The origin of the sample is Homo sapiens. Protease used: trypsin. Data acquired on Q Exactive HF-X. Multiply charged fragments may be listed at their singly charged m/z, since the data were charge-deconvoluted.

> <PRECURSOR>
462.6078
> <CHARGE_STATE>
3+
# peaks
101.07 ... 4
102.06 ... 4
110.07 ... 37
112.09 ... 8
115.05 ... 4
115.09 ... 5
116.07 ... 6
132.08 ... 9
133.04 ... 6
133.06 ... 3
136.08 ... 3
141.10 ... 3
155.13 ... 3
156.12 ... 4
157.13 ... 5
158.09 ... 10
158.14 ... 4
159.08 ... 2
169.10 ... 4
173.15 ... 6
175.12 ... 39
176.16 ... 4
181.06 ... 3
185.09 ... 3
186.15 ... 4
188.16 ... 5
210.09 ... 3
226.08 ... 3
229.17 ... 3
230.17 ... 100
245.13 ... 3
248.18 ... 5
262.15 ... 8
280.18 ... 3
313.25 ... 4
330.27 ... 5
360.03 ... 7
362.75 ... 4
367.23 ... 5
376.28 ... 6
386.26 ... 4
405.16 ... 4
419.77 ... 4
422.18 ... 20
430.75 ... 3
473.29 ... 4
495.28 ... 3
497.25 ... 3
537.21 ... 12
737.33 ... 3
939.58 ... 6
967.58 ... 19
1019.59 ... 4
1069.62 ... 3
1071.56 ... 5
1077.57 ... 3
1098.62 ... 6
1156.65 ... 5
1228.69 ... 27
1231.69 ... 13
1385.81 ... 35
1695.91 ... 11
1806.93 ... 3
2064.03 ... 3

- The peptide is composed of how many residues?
  It contains 7 residues.

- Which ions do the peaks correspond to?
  {"102.06": "Imm-E", "110.07": "Imm-H", "112.09": "Imm-R-NH3", "158.09": "y1-NH3", "175.12": "y1", "230.17": "tag ion", "362.75": "b2(2+)", "367.23": "b1", "419.77": "b3(2+)", "939.58": "a4", "967.58": "b4", "1019.59": "y6", "1098.62": "b5", "1385.81": "precursor"}

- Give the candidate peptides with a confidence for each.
  [+229.1629]-HK[+229.1629]NEMLR
Est. probability: 99%

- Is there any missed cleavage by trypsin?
  1: after K2.

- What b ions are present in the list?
  b1, b2, b3, b4 and b5.

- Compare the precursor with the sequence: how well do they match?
  That is an error of +0.1 ppm, since the calculated m/z is 462.6078.